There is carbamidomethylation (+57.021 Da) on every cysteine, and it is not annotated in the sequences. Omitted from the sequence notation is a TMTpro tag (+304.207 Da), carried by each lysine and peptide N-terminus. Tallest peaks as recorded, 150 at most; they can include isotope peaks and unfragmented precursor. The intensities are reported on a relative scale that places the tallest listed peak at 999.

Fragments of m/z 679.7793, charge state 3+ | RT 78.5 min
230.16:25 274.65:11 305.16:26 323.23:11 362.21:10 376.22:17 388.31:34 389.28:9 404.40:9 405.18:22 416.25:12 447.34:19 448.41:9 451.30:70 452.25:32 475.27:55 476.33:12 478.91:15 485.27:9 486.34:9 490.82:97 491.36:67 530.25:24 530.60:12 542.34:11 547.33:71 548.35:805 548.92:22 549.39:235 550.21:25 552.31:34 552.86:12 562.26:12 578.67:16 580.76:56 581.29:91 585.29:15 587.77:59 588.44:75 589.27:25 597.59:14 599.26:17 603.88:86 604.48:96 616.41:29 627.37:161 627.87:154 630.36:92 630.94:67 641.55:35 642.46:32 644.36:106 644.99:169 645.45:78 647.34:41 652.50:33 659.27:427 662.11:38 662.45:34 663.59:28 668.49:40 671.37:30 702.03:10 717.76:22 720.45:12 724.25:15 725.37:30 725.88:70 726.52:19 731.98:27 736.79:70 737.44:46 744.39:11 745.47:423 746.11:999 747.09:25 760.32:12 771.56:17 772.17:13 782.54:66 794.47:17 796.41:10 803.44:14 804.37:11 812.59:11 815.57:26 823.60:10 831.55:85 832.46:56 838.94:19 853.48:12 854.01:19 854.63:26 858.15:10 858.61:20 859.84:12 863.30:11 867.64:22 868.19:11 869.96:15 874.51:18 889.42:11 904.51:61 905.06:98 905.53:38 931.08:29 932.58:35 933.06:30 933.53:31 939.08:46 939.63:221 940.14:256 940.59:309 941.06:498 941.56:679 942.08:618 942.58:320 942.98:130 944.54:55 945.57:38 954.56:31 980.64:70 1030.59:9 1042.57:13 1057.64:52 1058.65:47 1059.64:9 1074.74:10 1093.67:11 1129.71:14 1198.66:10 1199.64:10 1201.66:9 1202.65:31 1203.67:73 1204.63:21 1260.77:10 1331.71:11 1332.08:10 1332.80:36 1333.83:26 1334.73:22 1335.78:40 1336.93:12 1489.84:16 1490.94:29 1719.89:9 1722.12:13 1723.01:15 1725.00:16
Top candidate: GLLGGELLKPK
Certainty: 0.99
Alternatives: none
Mods: only the fixed ones | Formula: C76[13C]21H168N16[15N]6O23 | Theoretical neutral mass: 2036.3179 Da | Error: -0.9 ppm | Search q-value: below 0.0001 | Organism: Streptomyces formicae | Neutral mass: 2036.316 Da | Residues whose order the peaks leave open: G1-L2
Ions assigned:
548.35 → y2
745.47 → b9^2
627.37 → b4-18
490.82 → y3^2
603.88 → y5^2
831.55 → b6
588.44 → b3
980.64 → y3
451.30 → y1
832.46 → b6 iso1
944.54 → b7
475.27 → b2
1057.64 → b8
668.49 → y6^2
1335.78 → y6
945.57 → b7 iso1
725.37 → y8^2
589.27 → b3 iso1
476.33 → b2 iso1
1336.93 → y6 iso1

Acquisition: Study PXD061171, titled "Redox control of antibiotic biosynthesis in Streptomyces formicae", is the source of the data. Sample organism: Streptomyces formicae. Sample conditions: material: whole-cell biomass; medium: SFM agar; time: 5 days growth. The sample was digested using trypsin. Spectra were recorded on Orbitrap Eclipse using CID fragmentation. Expect fragment mass errors of up to 0.5 m/z.